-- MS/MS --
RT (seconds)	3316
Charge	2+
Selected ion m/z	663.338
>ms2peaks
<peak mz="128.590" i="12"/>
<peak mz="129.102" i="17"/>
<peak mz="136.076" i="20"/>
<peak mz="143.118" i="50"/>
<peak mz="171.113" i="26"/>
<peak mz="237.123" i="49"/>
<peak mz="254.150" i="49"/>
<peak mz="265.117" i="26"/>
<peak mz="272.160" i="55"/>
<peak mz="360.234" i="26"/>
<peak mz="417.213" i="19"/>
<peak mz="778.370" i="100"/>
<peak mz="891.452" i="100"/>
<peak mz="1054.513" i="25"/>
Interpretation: GLTYLDSTDGRK 90%
Modifications: none | Elemental formula: C56H92N16O21 | Explained intensity: 98% | Protein: glucose-6-phosphate 1-epimerase (CHLRE_07g347100v5, A8ITZ0) | Residues: 161-172 | Measured neutral mass: 1324.661 Da | Order taken from the database: G1-L2, D6-D9, G10-K12
Identified fragments: 129.102: y1-H2O | 136.076: immonium Y | 143.118: a2 | 171.113: b2 | 237.123: internal TY-CO | 254.150: b3-H2O | 265.117: internal TY | 272.160: b3 | 360.234: y3 | 417.213: b4-H2O | 778.370: y7 | 891.452: y8 | 1054.513: y9

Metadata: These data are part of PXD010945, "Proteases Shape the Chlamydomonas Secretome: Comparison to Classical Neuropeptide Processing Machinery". The sample derives from Chlamydomonas reinhardtii. The sample: material: soluble secretome of mating gametes; extract: SDS-PAGE gel slice, tryptic digest. The peptides come from proteins digested with trypsin. Instrument | Orbitrap Fusion.